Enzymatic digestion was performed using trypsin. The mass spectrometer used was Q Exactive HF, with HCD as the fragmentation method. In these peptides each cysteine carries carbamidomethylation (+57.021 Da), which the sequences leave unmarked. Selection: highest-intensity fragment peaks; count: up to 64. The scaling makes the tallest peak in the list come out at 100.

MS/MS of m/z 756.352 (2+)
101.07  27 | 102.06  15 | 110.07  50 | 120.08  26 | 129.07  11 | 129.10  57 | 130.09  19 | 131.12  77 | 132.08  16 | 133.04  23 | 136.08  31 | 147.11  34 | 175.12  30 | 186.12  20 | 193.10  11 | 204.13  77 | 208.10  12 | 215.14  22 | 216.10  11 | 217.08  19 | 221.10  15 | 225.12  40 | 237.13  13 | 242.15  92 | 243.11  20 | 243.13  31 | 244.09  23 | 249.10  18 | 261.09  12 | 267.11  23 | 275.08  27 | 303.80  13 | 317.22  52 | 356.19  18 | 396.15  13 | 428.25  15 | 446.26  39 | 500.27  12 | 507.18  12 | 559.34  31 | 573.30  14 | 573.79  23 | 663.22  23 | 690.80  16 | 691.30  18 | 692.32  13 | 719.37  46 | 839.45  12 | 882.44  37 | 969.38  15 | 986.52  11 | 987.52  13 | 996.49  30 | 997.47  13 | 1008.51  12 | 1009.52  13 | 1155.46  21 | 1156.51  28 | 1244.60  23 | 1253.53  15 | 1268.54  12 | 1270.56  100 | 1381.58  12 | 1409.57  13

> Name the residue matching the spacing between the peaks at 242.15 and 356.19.
Gap of 114.04 observed, consistent with residue mass 114.04 for asparagine (N).

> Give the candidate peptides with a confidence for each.
IQNCNYCLELGK
ID confidence: 99%
Alternative assignments: nothing close

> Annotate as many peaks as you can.
147.11 -> y1 +K | 204.13 -> y2 +G | 317.22 -> y3 +L | 446.26 -> y4 +E | 559.34 -> y5 +L | 719.37 -> y6 +C | 882.44 -> y7 +Y | 996.49 -> y8 +N | 1156.51 -> y9 +C | 1270.56 -> y10 +N | 242.15 -> b2 +IQ | 356.19 -> b3 +N | 129.10 -> y1-H2O | 130.09 -> y1-NH3 | 186.12 -> y2-H2O | 428.25 -> y4-H2O | 1253.53 -> y10-NH3 | 1381.58 -> y11-NH3 | 690.80 -> y11-H2O^2+ | 691.30 -> y11-NH3^2+ | 225.12 -> b2-NH3 | 215.14 -> int(LE-CO) | 243.11 -> int(QN) | 243.13 -> int(LE) | 275.08 -> int(NC) | 101.07 -> immonium Q | 102.06 -> immonium E | 133.04 -> immonium C(cam) | 136.08 -> immonium Y

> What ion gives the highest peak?
The ion y10 gives the peak at m/z 1270.56; it corresponds to the last 10 residues (NCNYCLELGK), charge 1+.